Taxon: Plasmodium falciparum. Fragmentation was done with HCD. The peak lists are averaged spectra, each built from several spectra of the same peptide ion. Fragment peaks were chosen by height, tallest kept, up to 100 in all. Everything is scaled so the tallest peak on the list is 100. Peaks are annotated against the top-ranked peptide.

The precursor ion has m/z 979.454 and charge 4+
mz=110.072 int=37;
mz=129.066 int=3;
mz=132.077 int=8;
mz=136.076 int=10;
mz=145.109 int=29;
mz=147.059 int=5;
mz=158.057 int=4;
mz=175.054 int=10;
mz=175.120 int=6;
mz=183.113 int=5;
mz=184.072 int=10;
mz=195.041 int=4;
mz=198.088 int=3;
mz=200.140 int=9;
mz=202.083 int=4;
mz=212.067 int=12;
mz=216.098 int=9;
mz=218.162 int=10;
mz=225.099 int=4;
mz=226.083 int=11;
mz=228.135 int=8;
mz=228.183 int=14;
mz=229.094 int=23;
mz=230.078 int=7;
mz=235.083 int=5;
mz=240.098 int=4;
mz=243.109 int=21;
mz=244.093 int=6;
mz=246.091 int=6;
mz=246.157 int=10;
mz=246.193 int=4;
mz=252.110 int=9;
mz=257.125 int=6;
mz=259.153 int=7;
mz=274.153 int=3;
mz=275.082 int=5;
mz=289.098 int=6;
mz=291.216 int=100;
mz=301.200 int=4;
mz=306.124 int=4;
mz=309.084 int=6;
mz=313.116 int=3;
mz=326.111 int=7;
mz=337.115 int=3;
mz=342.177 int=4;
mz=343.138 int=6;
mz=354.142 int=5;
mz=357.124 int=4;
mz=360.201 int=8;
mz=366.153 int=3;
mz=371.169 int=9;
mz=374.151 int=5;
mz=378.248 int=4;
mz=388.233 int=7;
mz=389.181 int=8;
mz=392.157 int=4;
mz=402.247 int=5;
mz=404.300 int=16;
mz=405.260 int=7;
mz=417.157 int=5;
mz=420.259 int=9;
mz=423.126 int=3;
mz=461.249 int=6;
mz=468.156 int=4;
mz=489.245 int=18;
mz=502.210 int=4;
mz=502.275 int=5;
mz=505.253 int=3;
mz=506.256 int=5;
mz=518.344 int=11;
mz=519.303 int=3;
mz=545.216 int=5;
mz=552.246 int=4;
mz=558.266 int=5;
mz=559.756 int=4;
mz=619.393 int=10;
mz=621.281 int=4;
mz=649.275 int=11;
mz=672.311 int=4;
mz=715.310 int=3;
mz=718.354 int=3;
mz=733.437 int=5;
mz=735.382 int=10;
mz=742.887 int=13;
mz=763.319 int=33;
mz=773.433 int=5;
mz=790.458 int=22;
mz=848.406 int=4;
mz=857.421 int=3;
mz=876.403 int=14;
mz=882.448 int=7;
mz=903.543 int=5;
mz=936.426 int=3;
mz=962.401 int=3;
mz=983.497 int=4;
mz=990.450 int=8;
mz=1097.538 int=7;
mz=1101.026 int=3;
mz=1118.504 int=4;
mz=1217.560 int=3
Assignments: {"291.216": "y1+", "420.259": "y2+", "735.382": "y5+", "882.448": "y6+", "983.497": "y7+", "1097.538": "y8+", "742.887": "y10++", "857.421": "y12++", "246.157": "b1+", "360.201": "b2+", "489.245": "b3+", "649.275": "b4+", "763.319": "b5+", "876.403": "b6+", "990.450": "b7+", "1118.504": "b8+", "402.247": "y2-H2O+", "718.354": "y5-NH3+", "1101.026": "y16-NH3++", "218.162": "a1+", "461.249": "a3+", "621.281": "a4+", "848.406": "a6+", "184.072": "internal NS-H2O", "198.088": "internal NT-H2O", "200.140": "internal NI-CO", "202.083": "internal NS", "216.098": "internal NT", "226.083": "internal NE-H2O", "228.135": "internal NI", "229.094": "internal NN", "230.078": "internal DN", "243.109": "internal NQ", "244.093": "internal NE", "252.110": "internal NH", "275.082": "internal C[Carbamidomethyl]N", "342.177": "internal NIN", "366.153": "internal NNH", "388.233": "internal DK[iTRAQ4plex]", "392.157": "internal NNY", "502.210": "internal C[Carbamidomethyl]NIN", "502.275": "internal NDK[iTRAQ4plex]", "110.072": "Imm-H", "136.076": "Imm-Y", "145.109": "whole tag"}
What it could be: {"[iTRAQ4plex]-TNEC[Carbamidomethyl]NINQVDNNHNNYINDK[iTRAQ4plex]DNTFNNSEK[iTRAQ4plex]": 0.99}
PTMs: an iTRAQ 4-plex tag on the N-terminus, carbamidomethylation on C4, an iTRAQ 4-plex tag on K20 and an iTRAQ 4-plex tag on K29; Molecular formula: C152[13C]9H248N49[15N]3O60S; Calculated monoisotopic mass: 3913.7887 Da; Share of listed intensity explained: 62%; Bonds covered: 16 of 28; Source protein: Chorismate synthase (CS, C6KT66); Protein positions: 236-264